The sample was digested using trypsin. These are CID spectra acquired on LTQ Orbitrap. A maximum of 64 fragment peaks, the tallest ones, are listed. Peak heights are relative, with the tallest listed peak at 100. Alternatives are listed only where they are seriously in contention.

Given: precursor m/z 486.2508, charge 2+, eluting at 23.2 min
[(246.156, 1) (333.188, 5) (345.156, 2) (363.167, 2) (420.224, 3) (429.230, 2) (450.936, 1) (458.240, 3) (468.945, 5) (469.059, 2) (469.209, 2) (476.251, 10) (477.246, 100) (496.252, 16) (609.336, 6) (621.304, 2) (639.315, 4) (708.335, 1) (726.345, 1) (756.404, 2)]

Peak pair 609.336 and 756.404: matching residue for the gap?
Peak-to-peak difference 147.068; matches phenylalanine (F), residue mass 147.068.

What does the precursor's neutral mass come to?
M = (m/z − 1.00728) × 2 = 970.487 Da.

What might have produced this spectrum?
GGTFLYSAR, 0.99

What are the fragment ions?
477.246 [p-H2O++] | 496.252 [y4+] | 476.251 [b5+] | 609.336 [y5+] | 333.188 [y3+] | 639.315 [b6+] | 458.240 [b5-H2O+] | 420.224 [y7-H2O++] | 429.230 [y7++] | 345.156 [b4-H2O+] | 363.167 [b4+] | 756.404 [y6+] | 621.304 [b6-H2O+] | 726.345 [b7+] | 246.156 [y2+] | 708.335 [b7-H2O+]

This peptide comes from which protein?
ATP-dependent 6-phosphofructokinase (pfkA, P65694), residues 64 to 72.

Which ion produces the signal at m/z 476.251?
The identity of the m/z 476.251 peak is b5+: the first 5 residues (GGTFL), charge 1+.

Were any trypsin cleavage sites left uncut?
No missed cleavages.